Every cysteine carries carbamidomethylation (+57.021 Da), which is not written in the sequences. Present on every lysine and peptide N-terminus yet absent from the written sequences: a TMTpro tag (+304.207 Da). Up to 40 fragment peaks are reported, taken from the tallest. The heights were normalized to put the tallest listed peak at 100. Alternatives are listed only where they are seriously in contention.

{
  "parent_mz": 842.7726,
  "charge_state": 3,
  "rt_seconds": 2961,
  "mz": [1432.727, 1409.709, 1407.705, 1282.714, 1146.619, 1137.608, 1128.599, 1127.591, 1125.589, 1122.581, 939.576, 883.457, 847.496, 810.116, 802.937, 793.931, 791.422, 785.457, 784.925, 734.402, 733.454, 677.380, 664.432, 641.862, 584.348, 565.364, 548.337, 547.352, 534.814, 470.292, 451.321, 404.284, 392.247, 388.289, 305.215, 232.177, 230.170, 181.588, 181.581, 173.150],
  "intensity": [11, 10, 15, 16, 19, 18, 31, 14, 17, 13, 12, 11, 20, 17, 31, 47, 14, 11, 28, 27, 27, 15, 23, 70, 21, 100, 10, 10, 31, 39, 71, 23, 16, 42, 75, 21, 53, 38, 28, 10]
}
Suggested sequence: SKDEVDANNNS[Phospho]VNK
P(correct): 0.99
Other candidates: none in contention
PTMs: phosphorylation on S11
Formula: C84[13C]21H176N23[15N]6O39P
Monoisotopic mass: 2525.2944 Da
Bonds covered: 11 of 13
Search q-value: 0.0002
Protein: Inner centromere protein ARK-binding domain-containing protein (PF3D7_1328000, A0A5K1K950)
Residues: 1490-1503
Protein's organism: Plasmodium falciparum
Order taken from the database: K2-D3, N10-S11
Annotation: 565.364 -> y2 | 305.215 -> tag ion | 451.321 -> y1 | 641.862 -> b6++ | 470.292 -> b3++ | 534.814 -> b4++ | 734.402 -> b8++ | 733.454 -> y4-H3PO4 | 664.432 -> y3 | 584.348 -> b5++ | 847.496 -> y5-H3PO4 | 1146.619 -> y8-H3PO4 | 810.116 -> prec-H3PO4+++ | 1282.714 -> b6 | 392.247 -> b1 | 677.380 -> b7++ | 791.422 -> b9++ | 939.576 -> b3 | 548.337 -> y2-NH3 | 547.352 -> y2-H2O

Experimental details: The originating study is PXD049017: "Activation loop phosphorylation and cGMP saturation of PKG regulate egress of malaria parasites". Sample origin: Plasmodium falciparum 3D7. The study examines how stimulation loop phosphorylation (T695) and cGMP binding regulate the Plasmodium falciparum cGMP-dependent protein kinase PKG during egress. Schizonts from a PKG-GFP control line and rapamycin-treated T695A and T695E mutant lines were synchronised with compound 2, released for 15 minutes, and profiled by TMTpro 18-plex phosphoproteomics. All conditions are mixed in each run. Protein cleavage by trypsin. Acquired on Orbitrap Eclipse with HCD.